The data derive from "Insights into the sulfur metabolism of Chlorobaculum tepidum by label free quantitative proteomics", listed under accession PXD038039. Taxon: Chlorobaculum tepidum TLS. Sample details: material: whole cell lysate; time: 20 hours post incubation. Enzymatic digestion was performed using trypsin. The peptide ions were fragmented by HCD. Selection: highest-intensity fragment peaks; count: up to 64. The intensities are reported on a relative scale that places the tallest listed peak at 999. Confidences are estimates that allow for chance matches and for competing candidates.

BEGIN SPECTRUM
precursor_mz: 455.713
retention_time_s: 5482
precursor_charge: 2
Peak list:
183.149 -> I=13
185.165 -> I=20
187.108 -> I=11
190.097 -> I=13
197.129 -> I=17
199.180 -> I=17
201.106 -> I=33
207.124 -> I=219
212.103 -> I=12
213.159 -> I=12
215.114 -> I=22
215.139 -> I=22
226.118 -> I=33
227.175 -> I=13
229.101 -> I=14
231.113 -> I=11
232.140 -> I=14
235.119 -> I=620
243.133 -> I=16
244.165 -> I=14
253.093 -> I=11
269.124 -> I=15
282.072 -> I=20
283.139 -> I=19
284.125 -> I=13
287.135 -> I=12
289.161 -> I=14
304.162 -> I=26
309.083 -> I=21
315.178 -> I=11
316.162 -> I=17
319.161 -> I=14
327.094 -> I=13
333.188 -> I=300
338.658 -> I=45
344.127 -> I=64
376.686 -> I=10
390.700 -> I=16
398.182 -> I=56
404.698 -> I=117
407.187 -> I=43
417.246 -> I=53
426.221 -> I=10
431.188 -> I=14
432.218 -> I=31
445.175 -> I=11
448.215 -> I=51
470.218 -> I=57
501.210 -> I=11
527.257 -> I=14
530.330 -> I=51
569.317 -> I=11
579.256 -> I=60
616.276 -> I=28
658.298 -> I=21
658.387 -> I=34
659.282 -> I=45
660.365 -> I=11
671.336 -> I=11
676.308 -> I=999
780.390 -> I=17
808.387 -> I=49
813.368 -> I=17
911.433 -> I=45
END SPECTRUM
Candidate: PHPMDTGR (confident)
Calculated monoisotopic mass: 909.4127 Da; Explained intensity: 73%; Protein's organism: Chlorobaculum tepidum; Specificity: one end was not made by the enzyme
Annotation:
- 201.11: PM-CO internal
- 207.12: a2
- 215.11: y2-NH3
- 229.10: PM internal
- 232.14: y2
- 235.12: b2
- 315.18: y3-H2O
- 316.16: y3-NH3
- 333.19: y3
- 338.66: y6 2+
- 344.13: PMD internal
- 398.18: y7-H2O 2+
- 407.19: y7 2+
- 431.19: y4-NH3
- 445.18: PMDT internal
- 448.22: y4
- 579.26: y5
- 658.30: y6-H2O
- 659.28: y6-NH3
- 676.31: y6
- 813.37: y7